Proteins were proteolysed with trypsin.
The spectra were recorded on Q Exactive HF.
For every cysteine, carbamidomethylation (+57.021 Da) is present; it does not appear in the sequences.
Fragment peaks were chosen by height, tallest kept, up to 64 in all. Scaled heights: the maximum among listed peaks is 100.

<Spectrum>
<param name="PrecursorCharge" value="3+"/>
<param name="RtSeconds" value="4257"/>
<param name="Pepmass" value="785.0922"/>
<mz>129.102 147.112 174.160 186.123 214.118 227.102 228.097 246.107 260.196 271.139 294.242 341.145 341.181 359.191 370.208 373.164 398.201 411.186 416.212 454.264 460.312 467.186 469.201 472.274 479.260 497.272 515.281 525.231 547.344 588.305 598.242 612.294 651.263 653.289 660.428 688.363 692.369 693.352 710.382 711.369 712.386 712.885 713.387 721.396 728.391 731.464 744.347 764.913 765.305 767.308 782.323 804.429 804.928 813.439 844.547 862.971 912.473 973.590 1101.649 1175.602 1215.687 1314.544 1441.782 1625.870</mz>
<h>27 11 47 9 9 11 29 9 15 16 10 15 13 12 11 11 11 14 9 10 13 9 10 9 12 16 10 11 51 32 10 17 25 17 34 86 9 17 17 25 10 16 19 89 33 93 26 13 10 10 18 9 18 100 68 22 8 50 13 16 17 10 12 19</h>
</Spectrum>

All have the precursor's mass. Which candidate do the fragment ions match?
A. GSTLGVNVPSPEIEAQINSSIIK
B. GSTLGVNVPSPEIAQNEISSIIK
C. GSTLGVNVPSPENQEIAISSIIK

Answer: C
Matched b and y fragment ions: 17 for A, 18 for B and 22 for C.

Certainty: almost certain
Peak assignments:
mz,ion
147.112,y1
260.196,y2
460.312,y4
547.344,y5
660.428,y6
731.464,y7
844.547,y8
973.590,y9
1101.649,y10
1215.687,y11
1441.782,y13
721.396,y13^2
764.913,y14^2
1625.870,y15
813.439,y15^2
862.971,y16^2
246.107,b3
359.191,b4
416.212,b5
515.281,b6
728.391,b8
912.473,b10
129.102,y1-H2O
712.386,y13-H2O^2
712.885,y13-NH3^2
804.429,y15-H2O^2
804.928,y15-NH3^2
228.097,b3-H2O
341.181,b4-H2O
398.201,b5-H2O
497.272,b6-H2O
612.294,b7-NH3
710.382,b8-H2O
711.369,b8-NH3
186.123,internal VN-CO
214.118,internal VN
227.102,internal PE
271.139,internal GVN
341.145,internal PEN
370.208,internal GVNV
411.186,internal PSPE
469.201,internal PENQ
525.231,internal PSPEN
598.242,internal PENQE
653.289,internal PSPENQ
713.387,y13-NH3^2 isotope